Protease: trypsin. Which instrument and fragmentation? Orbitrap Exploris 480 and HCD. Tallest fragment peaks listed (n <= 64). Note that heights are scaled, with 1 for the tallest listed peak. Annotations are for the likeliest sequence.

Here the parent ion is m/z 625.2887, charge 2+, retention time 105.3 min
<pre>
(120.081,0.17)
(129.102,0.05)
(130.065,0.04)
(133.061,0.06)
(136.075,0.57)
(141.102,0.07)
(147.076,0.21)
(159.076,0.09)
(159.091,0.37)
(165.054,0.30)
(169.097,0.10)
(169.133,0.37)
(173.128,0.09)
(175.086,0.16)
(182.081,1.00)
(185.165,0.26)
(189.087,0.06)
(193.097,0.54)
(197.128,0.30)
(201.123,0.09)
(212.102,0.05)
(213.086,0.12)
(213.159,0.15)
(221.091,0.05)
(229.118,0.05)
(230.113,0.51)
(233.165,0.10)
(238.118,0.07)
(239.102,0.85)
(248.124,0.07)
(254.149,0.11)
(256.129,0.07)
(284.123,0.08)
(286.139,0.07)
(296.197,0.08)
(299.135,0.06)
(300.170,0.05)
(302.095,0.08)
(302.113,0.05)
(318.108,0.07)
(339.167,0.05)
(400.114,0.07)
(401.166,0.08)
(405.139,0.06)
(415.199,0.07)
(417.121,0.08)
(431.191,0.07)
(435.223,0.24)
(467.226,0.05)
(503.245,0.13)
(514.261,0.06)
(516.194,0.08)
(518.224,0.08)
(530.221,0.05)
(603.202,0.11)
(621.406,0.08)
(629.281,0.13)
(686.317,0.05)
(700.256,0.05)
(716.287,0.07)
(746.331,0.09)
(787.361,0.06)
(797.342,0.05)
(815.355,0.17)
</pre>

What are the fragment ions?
{"y1+": 182.081, "y2+": 239.102, "y4+": 435.223, "b2+": 213.159, "b4+": 514.261, "b6+": 686.317, "b7+": 815.355, "y2-H2O+": 221.091, "b7-H2O+": 797.342, "a2+": 185.165, "a7+": 787.361, "PV-CO internal": 169.133, "PV internal": 197.128, "PVG internal": 254.149, "GEP internal": 284.123, "LW internal": 300.170, "DGE internal": 302.095, "WD internal": 302.113, "LWD internal": 415.199, "DDGE internal": 417.121, "LWDD internal": 530.221, "immonium Y": 136.075, "immonium W": 159.091}

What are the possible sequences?
- VLWDDGEPVGY, confident, 99%

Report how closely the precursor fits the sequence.
The calculated value is m/z 625.2904, and the resulting error is -2.7 ppm.

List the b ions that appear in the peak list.
b2, b4, b6 and b7.